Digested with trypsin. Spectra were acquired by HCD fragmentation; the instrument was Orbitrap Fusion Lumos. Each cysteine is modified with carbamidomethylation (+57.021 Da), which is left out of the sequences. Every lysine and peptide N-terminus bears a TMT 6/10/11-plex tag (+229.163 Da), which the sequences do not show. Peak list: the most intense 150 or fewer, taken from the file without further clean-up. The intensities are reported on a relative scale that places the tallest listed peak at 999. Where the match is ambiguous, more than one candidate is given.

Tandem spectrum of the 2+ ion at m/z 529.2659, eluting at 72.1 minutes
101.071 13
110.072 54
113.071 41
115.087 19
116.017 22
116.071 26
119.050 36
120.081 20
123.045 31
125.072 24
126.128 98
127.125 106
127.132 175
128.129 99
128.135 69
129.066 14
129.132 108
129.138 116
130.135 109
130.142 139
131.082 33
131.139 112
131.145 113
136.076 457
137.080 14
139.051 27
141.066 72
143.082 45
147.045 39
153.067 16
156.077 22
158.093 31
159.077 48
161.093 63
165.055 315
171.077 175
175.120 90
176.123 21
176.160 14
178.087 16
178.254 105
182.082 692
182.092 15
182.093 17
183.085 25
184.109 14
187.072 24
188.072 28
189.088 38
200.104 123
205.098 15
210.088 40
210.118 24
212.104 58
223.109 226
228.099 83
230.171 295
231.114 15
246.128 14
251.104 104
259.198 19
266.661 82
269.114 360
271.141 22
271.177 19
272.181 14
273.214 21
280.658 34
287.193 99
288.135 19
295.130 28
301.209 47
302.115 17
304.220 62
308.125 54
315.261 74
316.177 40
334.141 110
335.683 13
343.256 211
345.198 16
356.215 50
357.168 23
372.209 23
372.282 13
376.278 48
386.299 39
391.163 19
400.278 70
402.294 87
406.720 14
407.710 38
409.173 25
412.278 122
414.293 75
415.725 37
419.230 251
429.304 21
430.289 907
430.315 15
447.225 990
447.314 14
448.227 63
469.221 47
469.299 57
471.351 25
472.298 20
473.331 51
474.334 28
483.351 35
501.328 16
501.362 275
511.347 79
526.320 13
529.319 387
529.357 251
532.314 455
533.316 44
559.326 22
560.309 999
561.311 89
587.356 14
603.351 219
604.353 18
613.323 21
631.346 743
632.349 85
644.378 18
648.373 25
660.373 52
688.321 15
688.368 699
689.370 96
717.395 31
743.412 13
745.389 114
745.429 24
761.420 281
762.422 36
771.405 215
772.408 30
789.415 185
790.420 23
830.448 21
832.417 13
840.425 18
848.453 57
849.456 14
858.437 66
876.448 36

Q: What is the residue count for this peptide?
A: It contains 8 residues.

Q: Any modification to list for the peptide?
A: None.

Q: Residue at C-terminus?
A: That is tyrosine (Y).

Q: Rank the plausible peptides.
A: {"GCLAGTSY": 0.99}

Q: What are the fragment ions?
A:
101.071,AG-CO internal
126.128,tag reporter
127.125,tag reporter
127.132,tag reporter
128.129,tag reporter
128.135,tag reporter
129.066,AG internal
129.132,tag reporter
129.138,tag reporter
130.135,tag reporter
130.142,tag reporter
131.082,GT-CO internal
131.139,tag reporter
131.145,tag reporter
136.076,Imm-Y
137.080,Imm-Y M+1
141.066,GT-H2O internal
159.077,GT internal
161.093,TS-CO internal
171.077,TS-H2O internal
182.082,y(1)
183.085,y(1) M+1
189.088,TS internal
230.171,whole tag
251.104,y(2)-H2O
259.198,a(1)
269.114,y(2)
287.193,b(1)
409.173,y(4)-H2O
419.230,a(2)
447.225,b(2)
448.227,b(2) M+1
532.314,a(3)
533.316,a(3) M+1
560.309,b(3)
561.311,b(3) M+1
603.351,a(4)
604.353,a(4) M+1
631.346,b(4)
632.349,b(4) M+1
660.373,a(5)
688.368,b(5)
689.370,b(5) M+1
761.420,a(6)
762.422,a(6) M+1
771.405,b(6)-H2O
772.408,b(6)-H2O M+1
789.415,b(6)
790.420,b(6) M+1
848.453,a(7)
849.456,a(7) M+1
858.437,b(7)-H2O
876.448,b(7)

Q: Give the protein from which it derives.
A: Radical SAM domain protein (Dhaf_3350, B8G2L8), residues 236 to 243.

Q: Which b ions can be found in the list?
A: b1, b2, b3, b4, b5, b6 and b7.

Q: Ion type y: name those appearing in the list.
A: y1 and y2.

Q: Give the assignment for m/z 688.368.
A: m/z 688.368: b(5), the first 5 residues (GCLAG), charge 1+.